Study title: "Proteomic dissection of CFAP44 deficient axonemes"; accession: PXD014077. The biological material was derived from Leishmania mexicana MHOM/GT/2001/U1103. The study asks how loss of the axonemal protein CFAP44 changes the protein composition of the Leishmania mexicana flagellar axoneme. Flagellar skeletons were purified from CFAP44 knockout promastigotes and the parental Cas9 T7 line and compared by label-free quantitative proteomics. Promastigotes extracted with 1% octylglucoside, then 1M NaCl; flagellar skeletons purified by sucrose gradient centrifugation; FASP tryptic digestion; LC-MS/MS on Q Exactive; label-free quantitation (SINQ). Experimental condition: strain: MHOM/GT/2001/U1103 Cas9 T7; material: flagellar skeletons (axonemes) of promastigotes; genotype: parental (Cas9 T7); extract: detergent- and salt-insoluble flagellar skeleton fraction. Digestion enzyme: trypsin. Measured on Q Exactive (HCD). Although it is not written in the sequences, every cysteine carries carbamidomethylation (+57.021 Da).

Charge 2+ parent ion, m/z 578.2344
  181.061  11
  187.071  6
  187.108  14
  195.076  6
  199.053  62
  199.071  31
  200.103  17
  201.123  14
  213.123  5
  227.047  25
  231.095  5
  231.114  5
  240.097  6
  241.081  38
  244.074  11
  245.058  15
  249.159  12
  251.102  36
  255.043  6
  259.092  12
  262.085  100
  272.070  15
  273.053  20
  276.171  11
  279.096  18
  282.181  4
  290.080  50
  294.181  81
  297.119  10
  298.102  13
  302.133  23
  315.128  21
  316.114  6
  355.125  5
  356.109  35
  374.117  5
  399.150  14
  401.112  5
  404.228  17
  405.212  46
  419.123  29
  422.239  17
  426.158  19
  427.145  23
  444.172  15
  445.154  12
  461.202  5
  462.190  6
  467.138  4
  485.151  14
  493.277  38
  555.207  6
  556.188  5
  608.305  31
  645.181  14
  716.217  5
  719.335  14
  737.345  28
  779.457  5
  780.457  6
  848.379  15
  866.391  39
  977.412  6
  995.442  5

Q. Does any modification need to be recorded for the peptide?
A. Yes, the peptide has deamidation on N5.

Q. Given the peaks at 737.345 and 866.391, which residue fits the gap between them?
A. They sit 129.046 apart, and that matches glutamate (E) (residue mass 129.043).

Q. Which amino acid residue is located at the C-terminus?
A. K, that is, lysine.

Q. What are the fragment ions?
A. y2 (294.181), y3 (422.239), y4 (493.277), y5 (608.305), y6 (737.345), y7 (866.391), b2 (290.080), b3 (419.123), y2-H2O (276.171), y3-H2O (404.228), y3-NH3 (405.212), y6-H2O (719.335), y7-H2O (848.379), y8-H2O (977.412), b2-H2O (272.070), b3-H2O (401.112), b5-H2O (645.181), b6-H2O (716.217), a2 (262.085), N[Deamidated]A internal (187.071), AQ internal (200.103), EE-H2O internal (241.081), EE internal (259.092), EN[Deamidated]A-H2O internal (298.102), N[Deamidated]AQ internal (315.128), EN[Deamidated]A internal (316.114), EEN[Deamidated]-H2O internal (356.109), EEN[Deamidated] internal (374.117), EN[Deamidated]AQ internal (444.172), EEN[Deamidated]A internal (445.154)

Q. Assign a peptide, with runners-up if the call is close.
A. CEEEN[Deamidated]AQFK
Estimated confidence: 99%